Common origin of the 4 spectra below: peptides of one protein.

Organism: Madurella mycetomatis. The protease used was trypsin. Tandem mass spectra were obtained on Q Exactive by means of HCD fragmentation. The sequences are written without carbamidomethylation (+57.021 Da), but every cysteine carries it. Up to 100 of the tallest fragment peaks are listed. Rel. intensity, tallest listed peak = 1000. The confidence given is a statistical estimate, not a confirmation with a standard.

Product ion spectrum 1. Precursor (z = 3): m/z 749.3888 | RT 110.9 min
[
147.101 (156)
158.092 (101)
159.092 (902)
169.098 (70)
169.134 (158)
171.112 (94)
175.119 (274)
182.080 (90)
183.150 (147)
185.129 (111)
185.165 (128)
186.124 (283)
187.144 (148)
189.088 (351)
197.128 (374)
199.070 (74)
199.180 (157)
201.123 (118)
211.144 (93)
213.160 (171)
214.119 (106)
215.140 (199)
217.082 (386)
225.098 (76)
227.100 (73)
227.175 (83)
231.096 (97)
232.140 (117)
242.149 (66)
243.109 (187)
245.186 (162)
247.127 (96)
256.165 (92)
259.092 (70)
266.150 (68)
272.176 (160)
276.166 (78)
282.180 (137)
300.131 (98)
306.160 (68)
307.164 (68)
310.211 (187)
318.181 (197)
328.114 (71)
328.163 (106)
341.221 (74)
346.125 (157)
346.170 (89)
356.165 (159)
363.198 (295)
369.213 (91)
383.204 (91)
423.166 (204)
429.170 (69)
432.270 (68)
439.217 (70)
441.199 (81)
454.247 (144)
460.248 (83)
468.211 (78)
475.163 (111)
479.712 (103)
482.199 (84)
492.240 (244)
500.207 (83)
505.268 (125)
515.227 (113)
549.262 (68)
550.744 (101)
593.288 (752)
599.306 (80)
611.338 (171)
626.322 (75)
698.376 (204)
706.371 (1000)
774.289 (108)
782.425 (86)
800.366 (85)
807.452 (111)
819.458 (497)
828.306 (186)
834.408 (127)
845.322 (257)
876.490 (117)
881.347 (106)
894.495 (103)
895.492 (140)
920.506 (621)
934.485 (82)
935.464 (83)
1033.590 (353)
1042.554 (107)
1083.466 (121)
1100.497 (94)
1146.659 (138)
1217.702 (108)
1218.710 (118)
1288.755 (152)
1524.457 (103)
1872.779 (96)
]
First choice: SEEEANNALAALLTLLTESTR (0.99)
Labelled peaks: 158.092 -> y1-17; 175.119 -> y1; 185.129 -> int(AL); 187.144 -> int(LT-28); 189.088 -> a2; 197.128 -> int(LT-18); 199.070 -> b2-18; 199.180 -> int(LL-28); 215.140 -> int(LT); 217.082 -> b2; 227.175 -> int(LL); 231.096 -> int(TE); 256.165 -> int(ALA); 259.092 -> int(EE); 276.166 -> y2; 300.131 -> int(ANN); 328.114 -> b3-18; 346.125 -> b3; 346.170 -> y3-17; 363.198 -> y3; 429.170 -> int(EANN); 475.163 -> b4; 492.240 -> y4; 593.288 -> y5; 706.371 -> y6; 774.289 -> b7; 819.458 -> y7; 828.306 -> b8-17; 845.322 -> b8; 920.506 -> y8; 1033.590 -> y9; 1083.466 -> b11-17; 1100.497 -> b11; 1146.659 -> y10; 1217.702 -> y11; 1218.710 -> y11 isotope; 1288.755 -> y12

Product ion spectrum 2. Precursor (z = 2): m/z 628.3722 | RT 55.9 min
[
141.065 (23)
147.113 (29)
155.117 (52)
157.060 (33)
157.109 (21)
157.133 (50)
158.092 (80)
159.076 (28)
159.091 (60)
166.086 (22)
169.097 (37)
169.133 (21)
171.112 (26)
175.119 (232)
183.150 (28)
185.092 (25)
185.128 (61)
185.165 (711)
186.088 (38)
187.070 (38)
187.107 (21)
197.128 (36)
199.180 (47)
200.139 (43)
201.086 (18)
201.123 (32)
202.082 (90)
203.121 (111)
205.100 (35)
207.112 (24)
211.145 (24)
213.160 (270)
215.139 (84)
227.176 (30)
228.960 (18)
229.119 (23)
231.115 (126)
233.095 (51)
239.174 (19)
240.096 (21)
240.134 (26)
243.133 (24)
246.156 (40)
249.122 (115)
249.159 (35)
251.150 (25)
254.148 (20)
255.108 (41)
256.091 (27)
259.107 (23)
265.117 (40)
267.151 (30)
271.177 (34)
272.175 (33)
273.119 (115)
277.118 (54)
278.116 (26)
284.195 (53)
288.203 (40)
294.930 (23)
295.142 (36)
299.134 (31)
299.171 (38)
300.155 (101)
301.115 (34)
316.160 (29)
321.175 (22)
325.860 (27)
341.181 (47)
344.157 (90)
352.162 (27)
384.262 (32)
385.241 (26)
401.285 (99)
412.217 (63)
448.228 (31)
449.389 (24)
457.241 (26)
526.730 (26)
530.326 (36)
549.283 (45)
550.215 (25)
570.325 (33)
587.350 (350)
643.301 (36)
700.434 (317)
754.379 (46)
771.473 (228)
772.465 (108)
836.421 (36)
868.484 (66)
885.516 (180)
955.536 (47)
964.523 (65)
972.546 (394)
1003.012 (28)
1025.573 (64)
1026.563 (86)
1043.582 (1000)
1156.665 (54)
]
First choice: VIASNALGELIR (0.99)
Labelled peaks: 141.065 -> int(AS-18); 157.109 -> y1-18; 157.133 -> int(IA-28); 158.092 -> y1-17; 159.076 -> int(AS); 171.112 -> int(LG); 175.119 -> y1; 185.128 -> int(IA); 185.165 -> a2; 186.088 -> int(NA); 187.070 -> int(GE); 199.180 -> int(LI-28); 202.082 -> int(SN); 213.160 -> b2; 215.139 -> int(EL-28); 227.176 -> int(LI); 243.133 -> int(EL); 255.108 -> int(ASN-18); 271.177 -> y2-17; 273.119 -> int(ASN); 284.195 -> b3; 288.203 -> y2; 299.171 -> int(NAL); 300.155 -> int(LGE); 344.157 -> int(ASNA); 384.262 -> y3-17; 401.285 -> y3; 530.326 -> y4; 570.325 -> y5-17; 587.350 -> y5; 700.434 -> y6; 771.473 -> y7; 868.484 -> y8-17; 885.516 -> y8; 972.546 -> y9; 1025.573 -> y10-18; 1026.563 -> y10-17; 1043.582 -> y10; 1156.665 -> y11

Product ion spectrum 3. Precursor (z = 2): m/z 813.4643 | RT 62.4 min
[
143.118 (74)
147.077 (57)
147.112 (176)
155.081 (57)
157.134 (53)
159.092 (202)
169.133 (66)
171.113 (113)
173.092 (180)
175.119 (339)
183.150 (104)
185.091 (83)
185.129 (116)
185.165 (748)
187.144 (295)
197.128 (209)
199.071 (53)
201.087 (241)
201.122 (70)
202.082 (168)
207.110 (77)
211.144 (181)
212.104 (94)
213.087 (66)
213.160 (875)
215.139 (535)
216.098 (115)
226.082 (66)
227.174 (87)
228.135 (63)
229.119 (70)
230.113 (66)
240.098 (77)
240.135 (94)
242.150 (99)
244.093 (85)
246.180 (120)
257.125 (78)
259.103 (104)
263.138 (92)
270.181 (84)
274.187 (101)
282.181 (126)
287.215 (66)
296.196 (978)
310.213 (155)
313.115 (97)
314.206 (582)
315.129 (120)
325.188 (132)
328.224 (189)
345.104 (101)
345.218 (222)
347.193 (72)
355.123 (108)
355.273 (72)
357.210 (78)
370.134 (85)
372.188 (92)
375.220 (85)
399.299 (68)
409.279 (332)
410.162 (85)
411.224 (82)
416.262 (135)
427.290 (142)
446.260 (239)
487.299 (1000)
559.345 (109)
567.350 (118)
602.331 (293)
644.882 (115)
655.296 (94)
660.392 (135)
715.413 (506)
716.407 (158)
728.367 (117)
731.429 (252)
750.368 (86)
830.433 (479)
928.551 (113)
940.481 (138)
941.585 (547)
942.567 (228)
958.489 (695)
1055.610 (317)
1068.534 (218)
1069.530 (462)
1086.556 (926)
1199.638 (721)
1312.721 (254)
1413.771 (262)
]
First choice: VITLIQQDLDAAAVR (0.99)
Labelled peaks: 143.118 -> int(AV-28); 171.113 -> int(AV); 175.119 -> y1; 185.165 -> a2; 187.144 -> int(IT-28); 197.128 -> int(IT-18); 201.122 -> int(DL-28); 213.160 -> b2; 215.139 -> int(IT); 216.098 -> int(QD-28); 227.174 -> int(LI); 229.119 -> int(DL); 242.150 -> int(IQ); 244.093 -> int(QD); 257.125 -> int(QQ); 274.187 -> y2; 296.196 -> b3-18; 310.213 -> int(ITL-18); 314.206 -> b3; 328.224 -> int(ITL); 399.299 -> a4; 409.279 -> b4-18; 416.262 -> y4; 427.290 -> b4; 487.299 -> y5; 602.331 -> y6; 715.413 -> y7; 830.433 -> y8; 940.481 -> y9-18; 958.489 -> y9; 1068.534 -> y10-18; 1069.530 -> y10-17; 1086.556 -> y10; 1199.638 -> y11; 1312.721 -> y12; 1413.771 -> y13

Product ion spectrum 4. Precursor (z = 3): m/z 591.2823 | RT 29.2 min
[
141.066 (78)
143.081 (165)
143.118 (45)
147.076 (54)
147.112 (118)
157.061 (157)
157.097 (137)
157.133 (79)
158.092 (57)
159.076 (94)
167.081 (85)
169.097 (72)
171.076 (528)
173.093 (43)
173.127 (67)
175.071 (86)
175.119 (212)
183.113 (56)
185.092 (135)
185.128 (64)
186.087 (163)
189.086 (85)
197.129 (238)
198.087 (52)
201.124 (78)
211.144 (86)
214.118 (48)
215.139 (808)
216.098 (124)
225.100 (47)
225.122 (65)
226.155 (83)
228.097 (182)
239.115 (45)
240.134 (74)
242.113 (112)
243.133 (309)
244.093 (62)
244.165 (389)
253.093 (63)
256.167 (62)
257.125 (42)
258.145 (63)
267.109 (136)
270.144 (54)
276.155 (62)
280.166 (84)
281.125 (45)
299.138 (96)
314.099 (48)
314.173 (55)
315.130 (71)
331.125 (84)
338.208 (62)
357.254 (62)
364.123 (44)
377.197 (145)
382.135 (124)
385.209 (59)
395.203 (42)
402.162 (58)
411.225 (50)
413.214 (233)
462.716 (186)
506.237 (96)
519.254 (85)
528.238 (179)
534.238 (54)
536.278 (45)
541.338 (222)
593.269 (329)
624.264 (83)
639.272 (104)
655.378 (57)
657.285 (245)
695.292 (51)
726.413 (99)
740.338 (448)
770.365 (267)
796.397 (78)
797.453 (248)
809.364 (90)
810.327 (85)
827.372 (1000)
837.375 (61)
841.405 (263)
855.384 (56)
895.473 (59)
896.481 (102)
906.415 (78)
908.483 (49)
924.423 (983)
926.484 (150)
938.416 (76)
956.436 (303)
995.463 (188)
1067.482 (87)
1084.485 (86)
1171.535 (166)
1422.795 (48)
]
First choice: ELISSASQDALEDHEK (0.99)
Labelled peaks: 147.112 -> y1; 215.139 -> a2; 225.122 -> b2-18; 243.133 -> b2; 258.145 -> y2-18; 276.155 -> y2; 314.173 -> int(ALE); 315.130 -> int(QDA); 331.125 -> int(SQD); 338.208 -> b3-18; 364.123 -> int(EDH-18); 382.135 -> int(EDH); 395.203 -> y3-18; 402.162 -> int(ASQD); 413.214 -> y3; 528.238 -> y4; 534.238 -> y9-17^2+; 639.272 -> y5-18; 657.285 -> y5; 740.338 -> b14-17^2+; 770.365 -> y6; 841.405 -> y7; 938.416 -> y8-18; 956.436 -> y8; 1084.485 -> y9; 1171.535 -> y10

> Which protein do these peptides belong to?
eIF-2-alpha kinase activator GCN1 (MMYC01_202657, A0A175WD14).